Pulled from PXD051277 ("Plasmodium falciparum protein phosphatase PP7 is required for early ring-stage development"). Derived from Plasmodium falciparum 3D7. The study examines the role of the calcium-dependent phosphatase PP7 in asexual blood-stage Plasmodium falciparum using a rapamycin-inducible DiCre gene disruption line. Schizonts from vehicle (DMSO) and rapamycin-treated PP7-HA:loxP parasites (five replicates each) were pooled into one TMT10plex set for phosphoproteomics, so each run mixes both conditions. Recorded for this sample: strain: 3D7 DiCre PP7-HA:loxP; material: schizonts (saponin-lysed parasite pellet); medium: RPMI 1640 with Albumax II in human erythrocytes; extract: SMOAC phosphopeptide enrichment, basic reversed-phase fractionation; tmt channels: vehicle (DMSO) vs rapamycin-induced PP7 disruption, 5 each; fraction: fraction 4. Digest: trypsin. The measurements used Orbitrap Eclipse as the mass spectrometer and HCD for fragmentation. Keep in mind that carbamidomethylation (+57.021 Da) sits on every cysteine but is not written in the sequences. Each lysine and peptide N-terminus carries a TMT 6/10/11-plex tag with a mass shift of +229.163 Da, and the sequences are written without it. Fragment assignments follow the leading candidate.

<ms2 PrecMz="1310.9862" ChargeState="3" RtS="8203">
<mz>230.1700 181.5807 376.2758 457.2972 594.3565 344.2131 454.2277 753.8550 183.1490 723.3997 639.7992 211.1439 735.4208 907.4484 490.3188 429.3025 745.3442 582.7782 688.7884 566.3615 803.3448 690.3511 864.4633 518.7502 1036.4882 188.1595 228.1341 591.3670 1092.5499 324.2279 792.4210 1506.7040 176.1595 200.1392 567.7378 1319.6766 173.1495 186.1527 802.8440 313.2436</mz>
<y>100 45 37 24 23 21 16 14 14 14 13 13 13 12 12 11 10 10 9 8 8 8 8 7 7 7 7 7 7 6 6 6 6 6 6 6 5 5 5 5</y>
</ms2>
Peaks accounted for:
ion	m/z
y1 +K	376.28
y2 +N	490.32
y3 +T	591.37
y5 +GS	735.42
y6 +E	864.46
y8 +NN	1092.55
y10 +NL	1319.68
b1 +N	344.21
b2 +L	457.30
b3 +H	594.36
b4 +E	723.40
b7^2 +S(ph)DE	567.74
b9^2 +QN	688.79
b11^2 +ID	802.84
b5-H3PO4	792.42
b6-H3PO4	907.45
b6-H3PO4^2	454.23
b7-H3PO4	1036.49
b7-H3PO4^2	518.75
b8-H3PO4^2	582.78
b9-H3PO4^2	639.80
b11-H3PO4	1506.70
b11-H3PO4^2	753.86
a2	429.30
a3	566.36
PI-CO internal	183.15
NI-CO internal	200.14
PI internal	211.14
NI internal	228.13
PIL internal	324.23
intact tag	230.17
b11^2 iso1	803.34
Match: NLHES(ph)DEQNIDILTDEPILLNLNNEGSTNK (0.99)
Modified residues: phosphorylation on S5 | Precursor error: +1.7 ppm | Matched intensity: 83% | Bonds covered: 14 of 29 | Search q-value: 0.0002 | Stretches of unproven order: S5-E7, Q8-N9, I10-D11, I12-L20, N21-L22, G26-S27